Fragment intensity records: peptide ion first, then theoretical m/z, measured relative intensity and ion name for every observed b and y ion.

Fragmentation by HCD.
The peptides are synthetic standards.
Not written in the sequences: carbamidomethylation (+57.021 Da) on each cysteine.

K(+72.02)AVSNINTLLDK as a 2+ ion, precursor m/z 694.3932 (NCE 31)
147.113;11 y1,
262.140;10 y2,
272.160;100 b2,
343.198;4 b6²⁺,
371.229;38 b3,
375.224;13 y3,
488.308;9 y4,
509.282;13 y9²⁺,
589.356;3 y5,
621.340;3 b11²⁺,
685.388;3 b6,
703.398;11 y6,
799.431;17 b7,
816.483;4 y7,
900.479;3 b8,
930.525;11 y8,
1017.557;26 y9,
1116.626;33 y10,
1187.663;12 y11,
1241.674;1 b11

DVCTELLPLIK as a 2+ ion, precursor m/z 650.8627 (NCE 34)
147.113;14 y1,
215.103;18 b2,
260.197;17 y2,
373.281;3 y3,
375.133;8 b3,
463.800;1 y8²⁺,
470.334;100 y4,
476.181;3 b4,
543.815;2 y9²⁺,
583.418;19 y5,
605.224;2 b5,
696.502;21 y6,
718.308;2 b6,
825.544;25 y7,
926.592;29 y8,
1086.623;17 y9

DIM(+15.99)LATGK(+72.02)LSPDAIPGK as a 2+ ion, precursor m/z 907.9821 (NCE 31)
147.113;15 y1,
204.134;12 y2,
229.118;15 b2,
301.187;100 y3,
376.154;31 b3,
414.271;6 y4,
449.256;1 y9²⁺,
485.308;10 y5,
489.238;9 b4,
549.314;1 y10²⁺,
560.275;13 b5,
600.335;4 y6,
628.348;1 y12²⁺,
697.388;12 y7,
718.344;4 b7,
720.409;1 y14²⁺,
784.420;6 y8,
897.504;4 y9,
918.460;4 b8,
1031.544;2 b9,
1097.620;1 y10,
1118.576;1 b10,
1154.642;7 y11,
1255.689;6 y12,
1326.726;4 y13,
1330.656;1 b12,
1439.810;2 y14,
1514.777;1 b14

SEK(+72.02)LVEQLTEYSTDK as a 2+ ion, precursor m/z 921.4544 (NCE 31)
147.113;15 y1,
217.082;11 b2,
262.140;11 y2,
363.187;21 y3,
417.198;100 b3,
450.219;21 y4,
530.282;30 b4,
613.283;23 y5,
615.317;1 b10²⁺,
629.350;10 b5,
656.817;1 y11²⁺,
713.359;1 y12²⁺,
742.325;17 y6,
758.393;3 b6,
790.888;1 b13²⁺,
813.417;2 y13²⁺,
843.373;24 y7,
886.452;2 b7,
956.457;18 y8,
999.536;1 b8,
1084.516;12 y9,
1100.583;1 b9,
1213.558;46 y10,
1229.626;1 b10,
1312.627;37 y11,
1392.689;1 b11,
1425.711;18 y12,
1479.721;1 b12,
1625.827;2 y13,
1695.796;1 b14

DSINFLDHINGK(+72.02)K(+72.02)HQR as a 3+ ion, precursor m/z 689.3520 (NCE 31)
175.119;96 y1,
203.066;12 b2,
220.622;1 y3²⁺,
303.178;6 y2,
316.150;4 b3,
430.193;6 b4,
440.236;6 y3,
449.249;2 y6²⁺,
506.270;1 y7²⁺,
562.812;3 y8²⁺,
631.342;14 y9²⁺,
640.353;7 y4,
688.855;17 y10²⁺,
690.346;100 b6,
745.397;12 y11²⁺,
818.931;17 y12²⁺,
840.469;1 y5,
875.953;31 y13²⁺,
882.439;3 b14²⁺,
897.490;9 y6,
932.495;11 y14²⁺,
1011.533;15 y7,
1124.617;7 y8,
1261.676;4 y9,
1376.703;3 y10

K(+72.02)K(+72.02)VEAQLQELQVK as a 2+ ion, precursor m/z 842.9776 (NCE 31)
147.113;15 y1,
246.181;21 y2,
374.240;20 y3,
401.239;100 b2,
414.727;2 b6²⁺,
471.269;6 b7²⁺,
487.324;23 y4,
493.287;1 y8²⁺,
500.308;64 b3,
528.806;1 y9²⁺,
535.298;3 b8²⁺,
593.327;1 y10²⁺,
599.819;8 b9²⁺,
616.366;19 y5,
629.350;18 b4,
642.862;1 y11²⁺,
656.361;1 b10²⁺,
700.388;9 b5,
720.391;1 b11²⁺,
742.920;1 y12²⁺,
744.425;18 y6,
769.925;1 b12²⁺,
828.446;8 b6,
857.509;17 y7,
941.530;5 b7,
985.568;6 y8,
1056.605;8 y9,
1069.589;1 b8,
1185.647;3 y10,
1284.716;1 y11,
1484.832;1 y12,
1538.842;1 b12